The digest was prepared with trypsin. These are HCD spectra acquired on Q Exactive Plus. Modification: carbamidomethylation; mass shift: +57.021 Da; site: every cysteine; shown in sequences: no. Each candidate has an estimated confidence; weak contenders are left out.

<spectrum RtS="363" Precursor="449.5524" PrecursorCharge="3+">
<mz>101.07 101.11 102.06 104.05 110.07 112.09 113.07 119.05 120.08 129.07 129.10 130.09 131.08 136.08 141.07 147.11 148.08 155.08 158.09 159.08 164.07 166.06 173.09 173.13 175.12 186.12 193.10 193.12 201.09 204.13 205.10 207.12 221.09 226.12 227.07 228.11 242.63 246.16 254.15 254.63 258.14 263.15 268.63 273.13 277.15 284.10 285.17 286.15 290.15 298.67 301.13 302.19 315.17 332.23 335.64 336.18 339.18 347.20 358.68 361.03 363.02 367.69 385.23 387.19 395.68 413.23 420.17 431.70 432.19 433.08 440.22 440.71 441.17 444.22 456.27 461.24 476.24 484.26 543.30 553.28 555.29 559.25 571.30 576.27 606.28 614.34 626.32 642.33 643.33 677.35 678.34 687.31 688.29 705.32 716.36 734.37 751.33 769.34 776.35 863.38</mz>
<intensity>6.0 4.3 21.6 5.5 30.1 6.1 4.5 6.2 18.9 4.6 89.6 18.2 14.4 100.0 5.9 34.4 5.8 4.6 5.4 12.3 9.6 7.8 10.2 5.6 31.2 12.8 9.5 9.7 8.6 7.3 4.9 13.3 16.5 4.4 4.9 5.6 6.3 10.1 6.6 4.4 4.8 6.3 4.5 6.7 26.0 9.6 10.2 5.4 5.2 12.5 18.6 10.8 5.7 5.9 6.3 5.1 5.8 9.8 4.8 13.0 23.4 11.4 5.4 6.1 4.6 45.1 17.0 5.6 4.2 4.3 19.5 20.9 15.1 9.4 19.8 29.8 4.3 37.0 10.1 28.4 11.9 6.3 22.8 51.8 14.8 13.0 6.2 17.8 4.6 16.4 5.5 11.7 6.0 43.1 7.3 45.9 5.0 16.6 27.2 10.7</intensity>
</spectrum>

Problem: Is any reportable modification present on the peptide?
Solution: No.

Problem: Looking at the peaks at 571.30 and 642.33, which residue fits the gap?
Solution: That is a gap of 71.03, so it matches alanine (A) (residue mass 71.04).

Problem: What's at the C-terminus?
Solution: The residue is arginine (R).

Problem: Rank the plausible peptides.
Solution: RGAQASAEDNTAR (0.99)

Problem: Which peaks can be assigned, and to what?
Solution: 576.27 [y5], 413.23 [b4], 705.32 [y6], 484.26 [b5], 175.12 [y1], 461.24 [y4], 553.28 [b6-H2O], 776.35 [y7], 277.15 [b6-H2O++], 571.30 [b6], 102.06 [immonium E], 456.27 [a5], 642.33 [b7], 207.12 [b4++], 614.34 [a7], 687.31 [y6-H2O], 863.38 [y8], 285.17 [b3], 543.30 [a6], 246.16 [y2], 347.20 [y3], 444.22 [y4-NH3], 559.25 [y5-NH3], 242.63 [b5++], 112.09 [immonium R-NH3], 688.29 [y6-NH3], 101.07 [immonium Q], 158.09 [y1-NH3], 286.15 [b6++], 385.23 [a4]